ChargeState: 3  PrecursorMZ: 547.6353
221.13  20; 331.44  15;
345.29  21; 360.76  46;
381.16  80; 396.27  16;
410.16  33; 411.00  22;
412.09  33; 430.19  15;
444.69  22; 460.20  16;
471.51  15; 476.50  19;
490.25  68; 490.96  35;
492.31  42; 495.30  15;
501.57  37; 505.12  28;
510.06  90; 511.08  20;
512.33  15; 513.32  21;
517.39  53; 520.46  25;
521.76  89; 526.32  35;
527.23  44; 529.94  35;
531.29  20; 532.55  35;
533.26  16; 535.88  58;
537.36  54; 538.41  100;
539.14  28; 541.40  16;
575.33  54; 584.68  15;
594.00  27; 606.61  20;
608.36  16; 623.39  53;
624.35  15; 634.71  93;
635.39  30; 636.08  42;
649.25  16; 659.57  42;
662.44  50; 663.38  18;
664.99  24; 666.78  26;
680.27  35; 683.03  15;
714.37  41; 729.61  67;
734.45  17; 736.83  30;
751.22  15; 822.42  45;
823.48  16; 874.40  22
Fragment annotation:
345.29: y3
492.31: y4
662.44: y6
822.42: y7
412.09: y7++
510.06: y9++
623.39: b5
360.76: b6++
410.16: b7++
490.25: b8++
575.33: b10++
531.29: y5-H2O
624.35: b5 isotope
663.38: y6 isotope
823.48: y7 isotope
Sequence: RHTDLPVC[+57.0215]IGFGIR
Match confidence: 99%
Alternative assignments: n/a
Chemical formula: C72H117N23O19S; Calculated mass: 1639.8617 Da; Mass error: +13.6 ppm; Precursor neutral mass: 1639.884 Da

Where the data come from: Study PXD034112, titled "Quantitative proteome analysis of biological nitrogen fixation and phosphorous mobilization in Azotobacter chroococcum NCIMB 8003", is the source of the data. Sample details: organism: Azotobacter chroococcum; strain: NCIMB 8003; material: cells. The proteins were cleaved with trypsin. The spectra come from Orbitrap Fusion, and fragmentation was by CID. MS2 resolution: low (0.5 m/z tolerance).